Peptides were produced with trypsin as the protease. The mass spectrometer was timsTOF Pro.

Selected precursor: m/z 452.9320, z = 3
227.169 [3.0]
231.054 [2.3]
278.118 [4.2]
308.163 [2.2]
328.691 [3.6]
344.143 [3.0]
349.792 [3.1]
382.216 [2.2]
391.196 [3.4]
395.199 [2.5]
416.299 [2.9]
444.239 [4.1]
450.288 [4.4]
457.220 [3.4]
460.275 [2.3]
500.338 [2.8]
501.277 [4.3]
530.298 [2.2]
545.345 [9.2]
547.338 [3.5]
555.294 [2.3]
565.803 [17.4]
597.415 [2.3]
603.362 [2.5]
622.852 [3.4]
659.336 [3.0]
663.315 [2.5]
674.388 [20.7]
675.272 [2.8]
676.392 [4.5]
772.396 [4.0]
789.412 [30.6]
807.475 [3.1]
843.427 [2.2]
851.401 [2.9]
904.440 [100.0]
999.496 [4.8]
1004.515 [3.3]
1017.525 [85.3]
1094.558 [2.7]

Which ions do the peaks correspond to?
416.299,y3 +KLR
545.345,y4 +E
674.388,y5 +E
789.412,y6 +D
904.440,y7 +D
1017.525,y8 +I
565.803,y9^2 +I
328.691,y5-H2O^2

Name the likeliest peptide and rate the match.
ILIIDDEEKLR
Confidence in the match: 99%